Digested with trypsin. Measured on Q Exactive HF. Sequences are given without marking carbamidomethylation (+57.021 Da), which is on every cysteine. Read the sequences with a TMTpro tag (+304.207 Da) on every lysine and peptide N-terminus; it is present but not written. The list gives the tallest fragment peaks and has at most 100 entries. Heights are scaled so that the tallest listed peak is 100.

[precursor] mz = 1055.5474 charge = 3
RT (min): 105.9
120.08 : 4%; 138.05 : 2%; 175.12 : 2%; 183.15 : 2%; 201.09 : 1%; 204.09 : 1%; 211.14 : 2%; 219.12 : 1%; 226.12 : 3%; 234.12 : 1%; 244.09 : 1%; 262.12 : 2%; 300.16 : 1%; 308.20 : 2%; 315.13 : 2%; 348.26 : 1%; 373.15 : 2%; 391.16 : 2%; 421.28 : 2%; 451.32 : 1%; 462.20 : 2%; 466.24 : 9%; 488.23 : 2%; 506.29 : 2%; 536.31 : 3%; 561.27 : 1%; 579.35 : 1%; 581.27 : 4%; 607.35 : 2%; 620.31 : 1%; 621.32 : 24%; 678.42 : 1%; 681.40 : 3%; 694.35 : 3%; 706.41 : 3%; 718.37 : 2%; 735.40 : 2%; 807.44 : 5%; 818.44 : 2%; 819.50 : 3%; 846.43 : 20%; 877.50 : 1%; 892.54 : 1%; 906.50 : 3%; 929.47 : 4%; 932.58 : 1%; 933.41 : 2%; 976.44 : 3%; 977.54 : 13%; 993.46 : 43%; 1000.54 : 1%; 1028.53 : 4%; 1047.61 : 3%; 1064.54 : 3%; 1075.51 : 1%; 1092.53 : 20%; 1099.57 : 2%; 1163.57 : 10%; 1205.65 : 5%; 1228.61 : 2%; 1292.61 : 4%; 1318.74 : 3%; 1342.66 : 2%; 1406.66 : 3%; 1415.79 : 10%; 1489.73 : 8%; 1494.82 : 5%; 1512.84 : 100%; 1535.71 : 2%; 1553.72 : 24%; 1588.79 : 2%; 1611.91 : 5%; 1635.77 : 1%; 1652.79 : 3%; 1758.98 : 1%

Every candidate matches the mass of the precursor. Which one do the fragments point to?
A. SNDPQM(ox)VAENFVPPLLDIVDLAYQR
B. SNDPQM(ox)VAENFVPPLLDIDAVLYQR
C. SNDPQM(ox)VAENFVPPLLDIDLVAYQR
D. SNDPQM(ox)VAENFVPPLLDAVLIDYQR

D. Matched b and y ions by option: 20 for A, 20 for B, 20 for C and 24 for D.

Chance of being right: 99%
Peak labels:
m/z 120.08: immonium F
m/z 175.12: y1+
m/z 183.15: internal PL-CO
m/z 201.09: internal AE
m/z 211.14: internal PL
m/z 226.12: internal PQ
m/z 234.12: internal NF-CO
m/z 244.09: internal EN
m/z 262.12: internal NF
m/z 300.16: internal VAE
m/z 308.20: internal PPL
m/z 315.13: internal AEN
m/z 373.15: internal PQM(ox)
m/z 391.16: internal ENF
m/z 421.28: internal PPLL
m/z 462.20: internal AENF
m/z 466.24: y3+
m/z 506.29: b2+
m/z 536.31: internal PPLLD
m/z 581.27: y4+
m/z 607.35: internal PPLLDA
m/z 621.32: b3+
m/z 694.35: y5+
m/z 718.37: b4+
m/z 807.44: y6+
m/z 818.44: a5+
m/z 846.43: b5+
m/z 906.50: y7+
m/z 929.47: b6-CH4SO+
m/z 976.44: b6-NH3+
m/z 977.54: y8+
m/z 993.46: b6+
m/z 1028.53: y18-NH3++
m/z 1064.54: a7+
m/z 1075.51: b7-NH3+
m/z 1092.53: b7+
m/z 1099.57: b8-CH4SO+
m/z 1163.57: b8+
m/z 1205.65: y10+
m/z 1228.61: b9-CH4SO+
m/z 1292.61: b9+
m/z 1318.74: y11+
m/z 1342.66: b10-CH4SO+
m/z 1406.66: b10+
m/z 1415.79: y12+
m/z 1489.73: b11-CH4SO+
m/z 1494.82: y13-H2O+
m/z 1512.84: y13+
m/z 1535.71: b11-H2O+
m/z 1553.72: b11+
m/z 1588.79: b12-CH4SO+
m/z 1611.91: y14+
m/z 1635.77: b12-NH3+
m/z 1652.79: b12+
m/z 1758.98: y15+